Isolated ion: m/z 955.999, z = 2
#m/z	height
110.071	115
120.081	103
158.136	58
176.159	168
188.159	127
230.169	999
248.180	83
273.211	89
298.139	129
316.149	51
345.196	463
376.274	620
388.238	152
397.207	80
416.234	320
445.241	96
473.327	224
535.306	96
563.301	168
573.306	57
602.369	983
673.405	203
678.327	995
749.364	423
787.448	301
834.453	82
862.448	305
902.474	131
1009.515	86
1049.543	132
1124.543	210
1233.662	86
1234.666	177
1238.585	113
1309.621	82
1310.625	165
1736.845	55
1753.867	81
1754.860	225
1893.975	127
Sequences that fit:
#1 (+229.16)-DAFDALFDNAPEK(+229.16): 0.99
Calculated monoisotopic mass: 1909.9827 Da; Explained intensity: 79%; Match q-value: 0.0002; Measured neutral mass: 1909.983 Da; Residues whose order the peaks leave open: P11-E12
Fragment matches: 120.08 imm F; 230.17 cleaved tag; 298.14 int. APE; 345.20 b1+; 376.27 y1+; 388.24 a2+; 416.23 b2+; 535.31 a3+; 563.30 b3+; 573.31 y8-NH3++; 602.37 y3+; 673.41 y4+; 678.33 b4+; 749.36 b5+; 787.45 y5+; 834.45 a6+; 862.45 b6+; 902.47 y6+; 1009.52 b7+; 1049.54 y7+; 1124.54 b8+; 1233.66 y9+; 1238.59 b9+; 1309.62 b10+

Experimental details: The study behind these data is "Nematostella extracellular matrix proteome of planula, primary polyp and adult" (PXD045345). The material is from Nematostella vectensis. Experimental condition: material: decellularized mesoglea (extracellular matrix). The enzyme used for digestion was trypsin. Mass spectrometer: Q Exactive.